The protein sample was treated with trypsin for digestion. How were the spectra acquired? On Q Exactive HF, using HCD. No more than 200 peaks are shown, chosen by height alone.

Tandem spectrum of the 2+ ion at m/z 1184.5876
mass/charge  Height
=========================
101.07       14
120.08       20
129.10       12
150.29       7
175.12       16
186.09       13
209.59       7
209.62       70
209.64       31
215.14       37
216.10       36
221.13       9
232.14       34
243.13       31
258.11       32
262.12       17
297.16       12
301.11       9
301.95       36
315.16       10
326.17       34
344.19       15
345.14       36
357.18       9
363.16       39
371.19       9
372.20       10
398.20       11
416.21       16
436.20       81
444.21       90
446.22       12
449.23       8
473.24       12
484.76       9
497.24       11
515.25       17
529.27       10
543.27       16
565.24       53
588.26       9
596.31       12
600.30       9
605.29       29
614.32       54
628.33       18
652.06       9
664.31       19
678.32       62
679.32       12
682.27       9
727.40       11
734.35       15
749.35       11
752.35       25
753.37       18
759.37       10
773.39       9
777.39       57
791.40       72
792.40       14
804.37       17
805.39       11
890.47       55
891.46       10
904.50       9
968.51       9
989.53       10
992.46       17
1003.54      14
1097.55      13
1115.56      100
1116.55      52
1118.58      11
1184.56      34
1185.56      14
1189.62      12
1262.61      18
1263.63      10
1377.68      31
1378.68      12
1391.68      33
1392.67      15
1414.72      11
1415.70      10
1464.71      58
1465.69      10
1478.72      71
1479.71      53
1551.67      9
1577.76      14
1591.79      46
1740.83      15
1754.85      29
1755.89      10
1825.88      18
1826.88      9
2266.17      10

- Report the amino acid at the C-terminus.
  Arginine, written R.

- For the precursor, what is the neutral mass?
  Using (m/z − 1.00728) × 2, the mass is 2367.161 Da.

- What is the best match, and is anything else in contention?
  VSQEVAYLSSDADLVILEGM[Oxidation]GR 0.99

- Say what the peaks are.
  y1	175.12
y2	232.14
y4	436.20
y5	565.24
y6	678.32
y7	791.40
y9	1003.54
y10	1118.58
y11	1189.62
y13	1391.68
y15	1591.79
y16	1754.85
y17	1825.88
b3	315.16
b4	444.21
b5	543.27
b6	614.32
b7	777.39
b8	890.47
b14	1478.72
b15	1577.76
y4-CH4SO	372.20
y7-CH4SO	727.40
y7-H2O	773.39
y14-CH4SO	1414.72
b3-H2O	297.16
b6-H2O	596.31
b7-H2O	759.37
a4	416.21
internal LE-CO	215.14
internal SQ	216.10
internal LE	243.13
internal QE	258.11
internal SQE	345.14
internal QEV	357.18
imm(Q)	101.07
y7 13C	792.40
y13 13C	1392.67
y17 13C	1826.88

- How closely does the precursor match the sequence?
  Since the calculated m/z is 1184.5887, the error works out to -0.9 ppm.

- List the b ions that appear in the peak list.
  b3, b4, b5, b6, b7, b8, b14 and b15.

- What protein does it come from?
  Damage-control phosphatase ARMT1-like metal-binding domain-containing protein (At4g35360, A0A654FVS7), residues 301 to 322; number of other genes with the same peptide: 2.